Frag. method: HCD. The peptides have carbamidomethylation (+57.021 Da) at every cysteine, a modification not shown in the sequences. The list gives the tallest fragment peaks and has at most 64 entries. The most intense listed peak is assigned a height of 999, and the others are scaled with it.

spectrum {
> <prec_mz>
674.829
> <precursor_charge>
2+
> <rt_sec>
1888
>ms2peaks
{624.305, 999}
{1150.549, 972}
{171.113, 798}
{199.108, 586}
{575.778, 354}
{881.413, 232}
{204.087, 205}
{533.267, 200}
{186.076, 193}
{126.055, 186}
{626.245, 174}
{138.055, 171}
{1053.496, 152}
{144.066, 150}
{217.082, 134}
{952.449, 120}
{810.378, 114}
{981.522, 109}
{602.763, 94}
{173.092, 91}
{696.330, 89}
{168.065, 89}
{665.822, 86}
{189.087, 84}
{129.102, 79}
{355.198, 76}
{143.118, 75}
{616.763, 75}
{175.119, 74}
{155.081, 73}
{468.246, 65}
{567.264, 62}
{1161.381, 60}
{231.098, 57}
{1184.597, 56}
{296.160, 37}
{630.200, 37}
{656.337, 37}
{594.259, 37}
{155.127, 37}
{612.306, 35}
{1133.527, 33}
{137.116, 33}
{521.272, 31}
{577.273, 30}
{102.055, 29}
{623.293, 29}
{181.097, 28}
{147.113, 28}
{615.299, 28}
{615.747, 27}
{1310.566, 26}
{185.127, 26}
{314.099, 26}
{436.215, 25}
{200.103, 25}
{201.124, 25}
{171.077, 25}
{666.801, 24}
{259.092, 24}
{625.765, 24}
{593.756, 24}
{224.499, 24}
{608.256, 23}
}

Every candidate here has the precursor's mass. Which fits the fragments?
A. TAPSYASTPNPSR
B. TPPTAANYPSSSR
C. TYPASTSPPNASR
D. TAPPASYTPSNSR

Answer: B
Looking at matched b and y ions, we get 3 for A, 14 for B, 2 for C and 3 for D.

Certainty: firm
Assigned peaks: 624.31 y12++, 1150.55 y11, 171.11 a2, 199.11 b2, 575.78 y11++, 881.41 y8, 533.27 y5, 1053.50 y10, 952.45 y9, 810.38 y7, 173.09 internal-TA, 696.33 y6, 665.82 p-H2O++, 175.12 y1, 155.08 internal-TA-H2O, 468.25 b5, 567.26 y11-NH3++, 296.16 b3, 1133.53 y11-NH3, 521.27 b6-H2O, 181.10 b2-H2O, 615.30 y12-H2O++, 436.22 y4